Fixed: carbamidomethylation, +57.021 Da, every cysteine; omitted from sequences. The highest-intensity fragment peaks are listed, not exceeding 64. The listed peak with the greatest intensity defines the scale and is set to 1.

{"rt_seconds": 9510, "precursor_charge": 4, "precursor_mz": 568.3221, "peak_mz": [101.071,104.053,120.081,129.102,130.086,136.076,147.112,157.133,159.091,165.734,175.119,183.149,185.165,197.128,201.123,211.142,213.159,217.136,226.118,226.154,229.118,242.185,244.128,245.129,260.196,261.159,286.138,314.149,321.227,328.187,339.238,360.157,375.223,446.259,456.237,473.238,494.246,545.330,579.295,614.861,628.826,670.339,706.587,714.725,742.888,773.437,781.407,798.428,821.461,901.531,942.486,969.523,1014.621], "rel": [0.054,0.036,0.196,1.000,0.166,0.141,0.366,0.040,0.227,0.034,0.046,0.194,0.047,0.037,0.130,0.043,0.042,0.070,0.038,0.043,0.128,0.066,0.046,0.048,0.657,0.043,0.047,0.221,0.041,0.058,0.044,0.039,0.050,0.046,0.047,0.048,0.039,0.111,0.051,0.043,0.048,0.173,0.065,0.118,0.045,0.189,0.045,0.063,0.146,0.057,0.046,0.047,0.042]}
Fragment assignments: y1 = 147.112; y2 = 260.196; y3 = 375.223; y4 = 446.259; y5 = 545.330; y7 = 773.437; y8 = 901.531; y9 = 1014.621; y11^2 = 614.861; y19^3 = 714.725; b2 = 226.154; b3 = 339.238; b6 = 670.339; b7 = 798.428; b10^2 = 579.295; b11^2 = 628.826; y1-H2O = 129.102; y1-NH3 = 130.086; y2-H2O = 242.185; b3-H2O = 321.227; b7-NH3 = 781.407; b8-H2O^2 = 456.237; internal PI-CO = 183.149; internal VL-CO = 185.165; internal ID-CO = 201.123; internal PI = 211.142; internal VL = 213.159; internal MI-CO = 217.136; internal ID = 229.118; internal DK = 244.128; internal MI = 245.129; internal VAD = 286.138; internal IDV = 328.187; internal MID = 360.157; imm. M = 104.053
Plausible peptides:
  KPIDTDKMIDVLKDIVADIK (0.99)
PTMs: none
Monoisotopic mass: 2269.2603 Da
Precursor error: -0.5 ppm
Intensity explained: 74%
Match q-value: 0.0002
Order not fixed by the main ion series: D4-D6, M8-I9, D14-I15

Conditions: Recorded for this sample: organism: microbial mat metagenome (Epsilon- and Gammaproteobacteria); material: filamentous microbial biofilm; setting: shallow-water marine gas vent, about 3 m depth; extract: total protein, Laemmli buffer and urea, in-gel trypsin digest; method: label-free nanoLC-MS/MS, C18, Q Exactive HF, data-dependent acquisition. Cleaved with trypsin.